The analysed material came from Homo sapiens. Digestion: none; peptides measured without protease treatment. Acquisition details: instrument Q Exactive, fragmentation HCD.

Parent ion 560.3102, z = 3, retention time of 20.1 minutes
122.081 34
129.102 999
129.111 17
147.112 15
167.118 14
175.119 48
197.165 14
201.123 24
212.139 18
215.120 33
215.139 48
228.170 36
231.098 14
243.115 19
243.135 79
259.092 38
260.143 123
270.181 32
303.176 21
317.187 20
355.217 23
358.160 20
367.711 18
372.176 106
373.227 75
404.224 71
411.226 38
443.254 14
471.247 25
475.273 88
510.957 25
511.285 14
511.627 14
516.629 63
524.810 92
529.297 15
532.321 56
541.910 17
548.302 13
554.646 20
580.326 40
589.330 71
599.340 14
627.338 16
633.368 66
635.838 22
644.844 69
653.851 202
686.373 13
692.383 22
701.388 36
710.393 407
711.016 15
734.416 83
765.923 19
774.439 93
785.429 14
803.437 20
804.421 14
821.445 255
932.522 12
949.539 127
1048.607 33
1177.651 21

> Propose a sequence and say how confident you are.
MKIEEVKSTTKTQR
Confidence: 0.99

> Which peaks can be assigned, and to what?
y1: 175.119
y2: 303.176
y3: 404.224
y4: 532.321
y5: 633.368
y5^2: 317.187
y6: 734.416
y6^2: 367.711
y7: 821.445
y7^2: 411.226
y8: 949.539
y8^2: 475.273
y9: 1048.607
y9^2: 524.810
y10: 1177.651
y10^2: 589.330
y11^2: 653.851
y12^2: 710.393
y13^2: 774.439
y13^3: 516.629
b2: 260.143
b3: 373.227
y7-H2O: 803.437
y7-NH3: 804.421
y8-NH3: 932.522
y10-H2O^2: 580.326
y11-H2O^2: 644.844
y12-H2O^2: 701.388
y13-NH3^2: 765.923
b2-NH3: 243.115
b3-H2O: 355.217
internal-IE-CO: 215.139
internal-VK: 228.170
internal-EE-CO: 231.098
internal-IE: 243.135
internal-EE: 259.092
internal-EEV: 358.160
internal-IEE: 372.176
internal-IEEV: 471.247